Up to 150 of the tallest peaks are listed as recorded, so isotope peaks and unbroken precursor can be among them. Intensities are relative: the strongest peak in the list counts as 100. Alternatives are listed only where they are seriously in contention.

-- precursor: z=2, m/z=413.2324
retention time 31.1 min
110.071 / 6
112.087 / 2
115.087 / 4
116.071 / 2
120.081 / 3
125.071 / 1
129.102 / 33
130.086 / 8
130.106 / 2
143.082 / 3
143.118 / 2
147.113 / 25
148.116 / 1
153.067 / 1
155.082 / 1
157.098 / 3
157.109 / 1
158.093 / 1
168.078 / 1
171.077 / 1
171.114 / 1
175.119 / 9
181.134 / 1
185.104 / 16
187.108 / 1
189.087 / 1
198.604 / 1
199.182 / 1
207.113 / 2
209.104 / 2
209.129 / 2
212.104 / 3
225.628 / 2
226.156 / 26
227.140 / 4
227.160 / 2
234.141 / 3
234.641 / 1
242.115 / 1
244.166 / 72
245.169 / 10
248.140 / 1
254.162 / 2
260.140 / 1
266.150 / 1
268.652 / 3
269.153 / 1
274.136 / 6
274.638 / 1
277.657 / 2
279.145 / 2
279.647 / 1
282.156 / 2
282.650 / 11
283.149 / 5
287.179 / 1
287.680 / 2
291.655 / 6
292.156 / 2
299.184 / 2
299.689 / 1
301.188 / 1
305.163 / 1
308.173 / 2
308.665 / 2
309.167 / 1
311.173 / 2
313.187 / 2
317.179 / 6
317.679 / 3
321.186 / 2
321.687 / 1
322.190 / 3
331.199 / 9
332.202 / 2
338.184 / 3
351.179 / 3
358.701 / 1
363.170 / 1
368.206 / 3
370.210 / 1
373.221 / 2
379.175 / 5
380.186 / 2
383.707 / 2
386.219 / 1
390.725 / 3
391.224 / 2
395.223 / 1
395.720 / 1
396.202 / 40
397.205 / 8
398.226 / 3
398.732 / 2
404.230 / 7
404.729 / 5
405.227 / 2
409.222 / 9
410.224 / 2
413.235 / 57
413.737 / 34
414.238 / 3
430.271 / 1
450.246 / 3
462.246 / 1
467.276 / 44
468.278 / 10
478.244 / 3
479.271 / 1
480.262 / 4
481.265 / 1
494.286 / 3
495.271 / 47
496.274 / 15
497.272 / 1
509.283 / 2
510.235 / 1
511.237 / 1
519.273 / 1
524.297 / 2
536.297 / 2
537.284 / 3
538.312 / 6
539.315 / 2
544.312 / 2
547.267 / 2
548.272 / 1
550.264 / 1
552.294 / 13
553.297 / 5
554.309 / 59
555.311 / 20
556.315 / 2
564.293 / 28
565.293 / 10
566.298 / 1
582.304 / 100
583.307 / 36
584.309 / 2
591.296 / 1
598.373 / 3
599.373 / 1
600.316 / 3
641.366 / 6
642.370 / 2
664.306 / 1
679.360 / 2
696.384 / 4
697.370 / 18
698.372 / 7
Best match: [+27.9949]-RPNVSPK
Probability correct: 0.90
Other candidates: none in contention
Mods: formylation on the N-terminus
Calculated mass: 824.4505 Da
Precursor mass error: -0.2 ppm
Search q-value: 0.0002
Protein match: Cell growth-regulating nucleolar protein (LYAR, Q9NX58)
Organism: Homo sapiens
Labelled peaks: 147.113 y1, 244.166 y2, 331.199 y3, 430.271 y4, 544.312 y5, 641.366 y6, 321.186 y6²⁺, 185.104 b1, 282.156 b2, 396.202 b3, 495.271 b4, 248.140 b4²⁺, 582.304 b5, 291.655 b5²⁺, 679.360 b6, 129.102 y1-H2O, 130.086 y1-NH3, 226.156 y2-H2O, 227.140 y2-NH3, 313.187 y3-H2O, 379.175 b3-NH3, 478.244 b4-NH3, 564.293 b5-H2O, 282.650 b5-H2O²⁺, 157.109 a1, 254.162 a2, 368.206 a3, 467.276 a4, 554.309 a5, 404.230 parent-H2O²⁺, 413.235 parent²⁺, 187.108 int VS, 212.104 int PN, 311.173 int PNV, 112.087 Imm-R-NH3, 130.106 y1-H2O M+1, 148.116 y1 M+1, 227.160 y2-H2O M+1, 245.169 y2 M+1, 283.149 b5-H2O²⁺ M+1, 292.156 b5²⁺ M+1, 321.687 y6²⁺ M+1, 332.202 y3 M+1, 397.205 b3 M+1, 404.729 parent-H2O²⁺ M+1, 413.737 parent²⁺ M+1, 414.238 parent²⁺ M+2, 468.278 a4 M+1, 496.274 b4 M+1, 555.311 a5 M+1, 556.315 a5 M+2, 565.293 b5-H2O M+1, 566.298 b5-H2O M+2, 583.307 b5 M+1, 584.309 b5 M+2, 642.370 y6 M+1

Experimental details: The sample is from Homo sapiens. Sample conditions: material: immortalized podocytes, streptavidin pulldown; treatment: BioID bait Cdc42; genotype: wild type. Cleaved with trypsin. Data were collected on Orbitrap Fusion.